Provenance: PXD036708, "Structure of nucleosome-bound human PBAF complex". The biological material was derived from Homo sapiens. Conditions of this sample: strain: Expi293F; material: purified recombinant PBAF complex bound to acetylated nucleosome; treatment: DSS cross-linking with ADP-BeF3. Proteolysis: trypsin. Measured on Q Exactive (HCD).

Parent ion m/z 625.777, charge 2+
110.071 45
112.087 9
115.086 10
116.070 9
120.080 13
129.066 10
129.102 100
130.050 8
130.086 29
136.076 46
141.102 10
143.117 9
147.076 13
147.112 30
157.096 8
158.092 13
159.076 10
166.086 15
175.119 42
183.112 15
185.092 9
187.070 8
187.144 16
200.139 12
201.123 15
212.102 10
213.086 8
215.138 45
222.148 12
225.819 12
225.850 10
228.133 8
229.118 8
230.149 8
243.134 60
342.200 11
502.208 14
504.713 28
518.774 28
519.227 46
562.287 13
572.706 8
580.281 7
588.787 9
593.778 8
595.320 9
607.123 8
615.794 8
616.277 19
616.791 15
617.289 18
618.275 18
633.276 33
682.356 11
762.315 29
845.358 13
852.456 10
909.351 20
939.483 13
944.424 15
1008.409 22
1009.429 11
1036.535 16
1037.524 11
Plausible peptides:
1) IEVM(+15.99)ENPSC(+57.02)R 0.99
Modified residues: oxidation on M4 and carbamidomethylation on C9
Formula: C49H83N15O19S2
Cleavages seen: 6 of 9
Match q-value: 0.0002
From protein: AT-rich interactive domain-containing protein 2 (ARID2, Q68CP9)
Protein positions: 1263-1272
Taxon: Homo sapiens
Stretches of unproven order: I1-E2, P7-C9
Marked peaks: y1+ 175.119; y4+ 519.227; y5+ 633.276; y6+ 762.315; y7+ 909.351; y8+ 1008.409; y8++ 504.713; b2+ 243.134; b3+ 342.200; b5+ 618.275; y1-NH3+ 158.092; y4-NH3+ 502.208; y7-CH4SO+ 845.358; y8-CH4SO+ 944.424; a2+ 215.138; prec-CH4SO++ 593.778; imm(R-NH3) 112.087